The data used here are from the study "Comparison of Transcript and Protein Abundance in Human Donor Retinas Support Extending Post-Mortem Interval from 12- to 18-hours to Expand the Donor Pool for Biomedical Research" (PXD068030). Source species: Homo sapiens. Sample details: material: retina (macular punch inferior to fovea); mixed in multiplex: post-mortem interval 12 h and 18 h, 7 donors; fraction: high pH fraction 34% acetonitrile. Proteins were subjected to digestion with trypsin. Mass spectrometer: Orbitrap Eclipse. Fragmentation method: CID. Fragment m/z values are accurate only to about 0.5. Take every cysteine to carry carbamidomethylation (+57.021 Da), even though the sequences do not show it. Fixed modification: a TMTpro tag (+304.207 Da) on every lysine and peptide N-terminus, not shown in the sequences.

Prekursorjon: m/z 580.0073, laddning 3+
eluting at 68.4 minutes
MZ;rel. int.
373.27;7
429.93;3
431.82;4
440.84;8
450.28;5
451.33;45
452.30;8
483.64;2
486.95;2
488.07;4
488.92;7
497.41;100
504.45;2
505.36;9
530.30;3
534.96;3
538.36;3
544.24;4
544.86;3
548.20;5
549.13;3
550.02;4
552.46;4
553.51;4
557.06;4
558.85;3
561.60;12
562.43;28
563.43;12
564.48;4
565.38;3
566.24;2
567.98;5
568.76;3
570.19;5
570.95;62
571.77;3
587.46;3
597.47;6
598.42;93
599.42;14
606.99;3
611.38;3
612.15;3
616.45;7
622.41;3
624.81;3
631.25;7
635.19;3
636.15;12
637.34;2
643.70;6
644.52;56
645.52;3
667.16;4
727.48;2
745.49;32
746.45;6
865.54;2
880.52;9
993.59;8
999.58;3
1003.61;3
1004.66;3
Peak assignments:
440.84,b6++
451.33,y1
452.30,y1 isotope
497.41,b7++
505.36,b2
530.30,y6++
570.95,b8++
598.42,y2
599.42,y2 isotope
644.52,b9++
727.48,y3-H2O
745.49,y3
746.45,y3 isotope
880.52,b6
993.59,b7
Top hit: TVSSSNLFFK
Est. probability: 99%
PTMs: only the fixed ones | Elemental formula: C68[13C]14H130N14[15N]4O22 | Calculated mass: 1736.9958 Da | Species: Homo sapiens | Residues the ladder does not order: T1-V2, S5-N6